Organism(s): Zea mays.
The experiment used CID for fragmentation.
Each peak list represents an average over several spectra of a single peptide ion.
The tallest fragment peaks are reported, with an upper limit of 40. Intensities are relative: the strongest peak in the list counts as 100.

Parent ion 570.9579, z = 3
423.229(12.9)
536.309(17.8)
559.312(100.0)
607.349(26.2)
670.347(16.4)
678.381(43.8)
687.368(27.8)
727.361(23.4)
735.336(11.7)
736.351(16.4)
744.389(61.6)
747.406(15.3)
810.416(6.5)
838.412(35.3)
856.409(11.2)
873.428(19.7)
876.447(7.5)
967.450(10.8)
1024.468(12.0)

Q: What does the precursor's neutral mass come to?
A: Neutral mass = 3 × (m/z − 1.00728) = 1709.852 Da.

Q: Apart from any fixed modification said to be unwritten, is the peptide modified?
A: Yes, namely carbamidomethylation on C8.

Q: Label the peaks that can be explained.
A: 423.229 -> b4 | 536.309 -> b5 | 559.312 -> y5 | 607.349 -> b6 | 670.347 -> y6-NH3 | 678.381 -> b7 | 687.368 -> y6 | 727.361 -> y7-NH3 | 744.389 -> y7 | 810.416 -> a8 | 838.412 -> b8 | 856.409 -> y8-NH3 | 873.428 -> y8 | 967.450 -> b9 | 1024.468 -> b10

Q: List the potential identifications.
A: TALHIAAC[+57.0215]EGQGEVVR
Est. probability: 99%
Runners-up: nothing close

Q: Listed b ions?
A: b4, b5, b6, b7, b8, b9 and b10.

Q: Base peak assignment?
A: The peak at m/z 559.312 belongs to y5, i.e. the last 5 residues (GEVVR), charge 1+.

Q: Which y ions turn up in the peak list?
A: y5, y6, y7 and y8.